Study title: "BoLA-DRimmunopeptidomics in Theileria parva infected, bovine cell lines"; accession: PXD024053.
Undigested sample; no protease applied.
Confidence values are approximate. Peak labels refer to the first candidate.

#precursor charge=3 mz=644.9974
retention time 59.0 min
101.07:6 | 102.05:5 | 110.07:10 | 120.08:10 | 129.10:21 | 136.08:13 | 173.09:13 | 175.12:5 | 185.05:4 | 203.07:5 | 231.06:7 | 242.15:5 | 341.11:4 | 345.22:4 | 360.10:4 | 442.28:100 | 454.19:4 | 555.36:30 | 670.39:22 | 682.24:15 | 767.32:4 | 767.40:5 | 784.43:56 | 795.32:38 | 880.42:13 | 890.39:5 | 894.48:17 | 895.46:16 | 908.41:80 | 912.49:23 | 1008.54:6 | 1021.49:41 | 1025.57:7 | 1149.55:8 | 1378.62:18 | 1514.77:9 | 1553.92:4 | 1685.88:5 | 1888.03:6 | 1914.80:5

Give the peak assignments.
* 175.12 = y1 +R
* 345.22 = y3 +AV
* 442.28 = y4 +P
* 555.36 = y5 +L
* 670.39 = y6 +D
* 784.43 = y7 +N
* 912.49 = y8 +Q
* 1025.57 = y9 +L
* 231.06 = b2 +DD
* 360.10 = b3 +E
* 682.24 = b6 +ANH
* 795.32 = b7 +L
* 908.41 = b8 +L
* 1021.49 = b9 +L
* 1149.55 = b10 +Q
* 1378.62 = b12 +ND
* 767.40 = y7-NH3
* 894.48 = y8-H2O
* 895.46 = y8-NH3
* 1008.54 = y9-NH3
* 1685.88 = y15-NH3
* 203.07 = a2
* 767.32 = a7
* 880.42 = a8
* 242.15 = internal LQ
* 101.07 = imm Q
* 102.05 = imm E
* 110.07 = imm H

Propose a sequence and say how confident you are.
* DDEANHLLLQNDLPAVR (prob. 99%)

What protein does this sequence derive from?
T-complex protein 1 subunit epsilon (CCT5, F1MWD3), residues 307 to 323.

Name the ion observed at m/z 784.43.
The ion y7 accounts for m/z 784.43: the last 7 residues (NDLPAVR), charge 1+.

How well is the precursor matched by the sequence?
The computed m/z is 644.9973; the error is therefore +0.1 ppm.

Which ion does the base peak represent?
It is y4 at m/z 442.28: the last 4 residues (PAVR), charge 1+.